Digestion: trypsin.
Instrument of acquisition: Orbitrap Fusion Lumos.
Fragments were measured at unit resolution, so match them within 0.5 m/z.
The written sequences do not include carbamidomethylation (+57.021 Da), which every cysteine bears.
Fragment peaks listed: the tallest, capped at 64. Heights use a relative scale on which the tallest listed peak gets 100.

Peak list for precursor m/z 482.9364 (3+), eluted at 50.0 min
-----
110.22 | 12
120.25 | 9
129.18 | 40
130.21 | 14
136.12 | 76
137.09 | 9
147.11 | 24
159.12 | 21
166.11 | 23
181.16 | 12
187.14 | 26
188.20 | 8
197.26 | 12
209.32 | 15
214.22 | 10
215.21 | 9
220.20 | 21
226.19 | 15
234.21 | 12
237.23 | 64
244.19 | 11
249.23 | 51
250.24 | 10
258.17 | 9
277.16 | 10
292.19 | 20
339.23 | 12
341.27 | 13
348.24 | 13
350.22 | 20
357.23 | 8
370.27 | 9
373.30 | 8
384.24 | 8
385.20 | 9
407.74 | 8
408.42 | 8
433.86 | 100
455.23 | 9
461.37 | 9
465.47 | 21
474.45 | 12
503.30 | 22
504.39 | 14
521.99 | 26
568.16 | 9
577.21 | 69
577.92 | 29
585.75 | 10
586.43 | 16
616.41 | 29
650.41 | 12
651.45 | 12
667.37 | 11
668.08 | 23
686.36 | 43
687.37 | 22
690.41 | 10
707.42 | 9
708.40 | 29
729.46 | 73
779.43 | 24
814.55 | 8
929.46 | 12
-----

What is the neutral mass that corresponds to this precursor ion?
The value is 1445.787 Da, the product of (m/z − 1.00728) and 3.

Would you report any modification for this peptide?
No, none to report.

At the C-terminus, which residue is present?
Lysine [K].

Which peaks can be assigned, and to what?
129.18 [y1-H2O] | 136.12 [Y immonium] | 147.11 [y1] | 234.21 [y2] | 249.23 [a2] | 277.16 [b2] | 348.24 [y3] | 407.74 [y7²⁺] | 461.37 [y4] | 465.47 [y8²⁺] | 521.99 [y9²⁺] | 585.75 [y10²⁺] | 667.37 [y11²⁺] | 686.36 [y6] | 687.37 [y6 iso1] | 814.55 [y7] | 929.46 [y8]

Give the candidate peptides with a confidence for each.
- IYQLDKPQLNSK (very strong)